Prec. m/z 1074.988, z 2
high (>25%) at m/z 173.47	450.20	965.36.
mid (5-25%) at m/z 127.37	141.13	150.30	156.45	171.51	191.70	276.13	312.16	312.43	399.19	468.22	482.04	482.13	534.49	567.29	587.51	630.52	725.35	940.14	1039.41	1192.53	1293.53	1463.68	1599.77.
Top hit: (pyro)-QLSSSVTGLTNIEEENC(cm)QR
Probability correct: 60%
Measured neutral mass: 2147.961 Da
Fragment annotation: 312.16 b3; 399.19 b4; 468.22 b5-H2O; 567.29 b6-H2O; 725.35 b8-H2O; 965.36 y7; 1293.53 y10

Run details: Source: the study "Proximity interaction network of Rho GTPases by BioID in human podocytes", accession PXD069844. Sample: Homo sapiens. Experimental condition: material: immortalized podocytes, streptavidin pulldown; treatment: BioID bait Cdc42; genotype: wild type. Digested with trypsin. Spectra from Orbitrap Fusion.